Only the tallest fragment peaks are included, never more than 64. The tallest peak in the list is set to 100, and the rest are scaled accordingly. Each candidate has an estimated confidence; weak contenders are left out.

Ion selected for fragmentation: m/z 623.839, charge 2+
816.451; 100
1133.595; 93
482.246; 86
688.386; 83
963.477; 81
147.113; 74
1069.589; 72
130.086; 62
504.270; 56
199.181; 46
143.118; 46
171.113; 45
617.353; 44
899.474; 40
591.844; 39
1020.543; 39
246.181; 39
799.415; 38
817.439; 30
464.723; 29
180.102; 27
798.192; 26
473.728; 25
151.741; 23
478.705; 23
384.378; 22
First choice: IGLM[Oxidation]QALEEVK (0.99)
Chemical formula: C54H95N13O18S
Calculated monoisotopic mass: 1245.6639 Da
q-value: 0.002
Protein match: Multifunctional fusion protein (RvY_09609-1, A0A1D1V9Y7)
Residues: 34-44
Measured neutral mass: 1245.663 Da
Annotated peaks: 130.086 -> y1-NH3 | 143.118 -> a2 | 147.113 -> y1 | 171.113 -> b2 | 246.181 -> y2 | 473.728 -> y8-NH3++ | 482.246 -> y8++ | 504.270 -> y4 | 591.844 -> precursor-CH4SO++ | 617.353 -> y5 | 688.386 -> y6 | 799.415 -> y7-NH3 | 816.451 -> y7 | 963.477 -> y8 | 1069.589 -> y10-CH4SO | 1133.595 -> y10

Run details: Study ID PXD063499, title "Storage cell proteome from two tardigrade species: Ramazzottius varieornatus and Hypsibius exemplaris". Species in the dataset: Ramazzottius varieornatus and Hypsibius exemplaris. Two tardigrade species with different desiccation tolerance were compared by proteomics of their isolated storage cells, aiming to identify protein differences that could explain the tolerance disparity. Storage cells were isolated from starved adult animals of each species. Recorded for this sample: material: storage cells; treatment: starved 48 h. The digest was prepared with trypsin. The measurements used Orbitrap Exploris 480 as the mass spectrometer and HCD for fragmentation.